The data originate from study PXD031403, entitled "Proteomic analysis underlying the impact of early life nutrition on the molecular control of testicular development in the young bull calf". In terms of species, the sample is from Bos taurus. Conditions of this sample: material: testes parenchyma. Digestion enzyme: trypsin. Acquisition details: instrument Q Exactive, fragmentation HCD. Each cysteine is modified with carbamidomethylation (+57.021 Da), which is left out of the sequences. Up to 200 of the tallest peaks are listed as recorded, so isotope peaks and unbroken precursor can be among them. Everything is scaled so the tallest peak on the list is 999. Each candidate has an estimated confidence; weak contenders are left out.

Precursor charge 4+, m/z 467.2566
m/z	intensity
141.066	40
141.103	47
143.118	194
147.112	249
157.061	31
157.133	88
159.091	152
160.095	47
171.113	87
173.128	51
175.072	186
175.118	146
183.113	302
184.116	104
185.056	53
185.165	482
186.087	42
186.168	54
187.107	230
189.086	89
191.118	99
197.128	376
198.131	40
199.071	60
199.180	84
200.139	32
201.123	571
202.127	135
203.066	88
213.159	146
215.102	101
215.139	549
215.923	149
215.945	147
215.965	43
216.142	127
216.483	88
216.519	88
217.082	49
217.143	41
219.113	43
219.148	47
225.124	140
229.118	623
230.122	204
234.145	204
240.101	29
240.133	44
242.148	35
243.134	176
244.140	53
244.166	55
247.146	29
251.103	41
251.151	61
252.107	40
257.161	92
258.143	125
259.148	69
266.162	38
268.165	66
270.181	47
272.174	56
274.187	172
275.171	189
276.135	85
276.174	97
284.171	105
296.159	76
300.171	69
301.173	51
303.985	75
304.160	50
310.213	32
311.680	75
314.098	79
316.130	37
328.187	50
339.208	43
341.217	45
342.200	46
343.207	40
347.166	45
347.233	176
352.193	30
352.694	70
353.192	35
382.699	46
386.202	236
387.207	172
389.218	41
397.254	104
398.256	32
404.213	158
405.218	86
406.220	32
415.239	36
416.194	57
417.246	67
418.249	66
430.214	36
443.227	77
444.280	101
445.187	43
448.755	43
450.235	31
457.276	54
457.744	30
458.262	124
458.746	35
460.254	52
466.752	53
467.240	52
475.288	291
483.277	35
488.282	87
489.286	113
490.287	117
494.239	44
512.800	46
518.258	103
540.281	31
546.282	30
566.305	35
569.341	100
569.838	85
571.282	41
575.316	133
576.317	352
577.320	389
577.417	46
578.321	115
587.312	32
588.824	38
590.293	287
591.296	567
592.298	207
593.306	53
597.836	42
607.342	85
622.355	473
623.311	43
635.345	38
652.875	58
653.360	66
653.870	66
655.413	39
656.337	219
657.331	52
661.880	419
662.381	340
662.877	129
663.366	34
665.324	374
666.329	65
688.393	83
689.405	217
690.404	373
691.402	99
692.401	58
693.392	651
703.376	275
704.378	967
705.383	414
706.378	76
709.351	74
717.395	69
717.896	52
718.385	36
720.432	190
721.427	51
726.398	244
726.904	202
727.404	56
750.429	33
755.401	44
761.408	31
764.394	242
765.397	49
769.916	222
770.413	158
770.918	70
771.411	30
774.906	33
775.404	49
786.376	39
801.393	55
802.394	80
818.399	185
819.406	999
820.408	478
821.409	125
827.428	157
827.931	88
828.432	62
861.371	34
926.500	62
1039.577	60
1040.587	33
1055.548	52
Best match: VLDSEGQLRLVGSDLHK, probability 90%
Chemical formula: C80H136N24O27 | Calculated mass: 1865.0007 Da | Precursor error: -1.8 ppm | Explained intensity: 17% | Backbone bonds with an ion: 11 of 16 | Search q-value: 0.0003 | Source protein: EMILIN-1 (EMILIN1, E1BLS8) | Protein positions: 514-530 | Observed mass: 1864.997 Da | Residues whose order the peaks leave open: V1-L2, G6-Q7, R9-L10, G12-D14
Marked peaks: a2 (185.165) | y12^2 (661.880) | y12^2 isotope (662.381) | y1 (147.112) | y13^2 (726.398) | y14^2 (769.916) | y6 (656.337) | y13^2 isotope (726.904) | y14^2 isotope (770.413) | y15^2 (827.428) | b2 (213.159) | y12^2 2nd isotope (662.877) | y2 (284.171) | y3 (397.254) | y10^2 (569.341) | y15^2 isotope (827.931) | y10^2 isotope (569.838) | y14^2 2nd isotope (770.918) | y13-H2O^2 (717.395) | y12-NH3^2 (653.360) | y15^2 2nd isotope (828.432) | y12-H2O^2 (652.875) | y13^2 2nd isotope (727.404) | a2 isotope (186.168) | y13-H2O^2 isotope (717.896) | b3 (328.187) | y9^3 (342.200) | y9^2 (512.800) | y7 (755.401) | y2-H2O (266.162) | y3 isotope (398.256) | y14-NH3^2 (761.408)
Further peaks fit a co-eluting peptide: GIVFEDVR, charge 2, m/z 467.75; its peaks: b2 (171.113) | y1 (175.118) | b3 (270.181) | y2 (274.187) | b4 (417.246) | y4 (518.258) | y5 (665.324) | y6 (764.394)